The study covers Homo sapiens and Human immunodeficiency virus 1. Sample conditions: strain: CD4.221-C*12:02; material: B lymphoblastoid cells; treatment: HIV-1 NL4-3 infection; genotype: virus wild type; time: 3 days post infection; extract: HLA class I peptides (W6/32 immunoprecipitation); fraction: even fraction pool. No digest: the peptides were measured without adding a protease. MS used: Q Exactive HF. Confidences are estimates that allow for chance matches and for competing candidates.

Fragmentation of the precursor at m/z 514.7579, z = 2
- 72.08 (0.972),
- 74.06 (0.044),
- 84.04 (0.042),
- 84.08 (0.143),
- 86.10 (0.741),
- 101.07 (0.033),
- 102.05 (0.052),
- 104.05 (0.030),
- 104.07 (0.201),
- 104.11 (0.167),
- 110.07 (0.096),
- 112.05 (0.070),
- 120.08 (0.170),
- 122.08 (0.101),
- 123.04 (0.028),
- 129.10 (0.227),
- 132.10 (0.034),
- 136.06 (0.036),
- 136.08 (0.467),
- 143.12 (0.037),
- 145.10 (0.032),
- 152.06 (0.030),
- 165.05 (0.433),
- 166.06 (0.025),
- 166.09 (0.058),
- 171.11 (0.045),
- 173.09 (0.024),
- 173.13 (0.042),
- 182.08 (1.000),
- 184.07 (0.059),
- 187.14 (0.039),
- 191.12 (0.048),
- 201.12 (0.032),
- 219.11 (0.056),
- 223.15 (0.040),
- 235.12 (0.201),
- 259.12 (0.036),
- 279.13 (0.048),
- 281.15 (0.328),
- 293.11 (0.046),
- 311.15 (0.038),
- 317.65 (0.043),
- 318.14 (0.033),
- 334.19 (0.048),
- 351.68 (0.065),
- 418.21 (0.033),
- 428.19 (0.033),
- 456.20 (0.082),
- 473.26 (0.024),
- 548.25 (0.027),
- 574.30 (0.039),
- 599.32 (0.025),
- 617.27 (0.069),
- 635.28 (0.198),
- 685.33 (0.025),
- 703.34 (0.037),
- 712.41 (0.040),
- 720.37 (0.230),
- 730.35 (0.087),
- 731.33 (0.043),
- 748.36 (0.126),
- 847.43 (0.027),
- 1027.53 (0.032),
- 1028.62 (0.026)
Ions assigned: y1 182.08 | y2 281.15 | b5 548.25 | b6 635.28 | b6++ 318.14 | b7 748.36 | b8 847.43 | b6-H2O 617.27 | b7-H2O 730.35 | b7-NH3 731.33 | a7 720.37 | int. SI-CO 173.13 | int. SI 201.12 | imm. V 72.08 | imm. K-NH3 84.08 | imm. L/I 86.10 | imm. M 104.05 | imm. Y 136.08
Call: SSKMNSIVY, very strong, 98%
Modified residues: none; Elemental formula: C44H73N11O15S; Monoisotopic mass: 1027.5008 Da; Precursor mass error: +0.4 ppm; Cleavages seen: 4 of 8; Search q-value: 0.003; Source protein: Protein PRRC2C (PRRC2C, Q9Y520); Species: Homo sapiens; Residues whose order the peaks leave open: S1-N5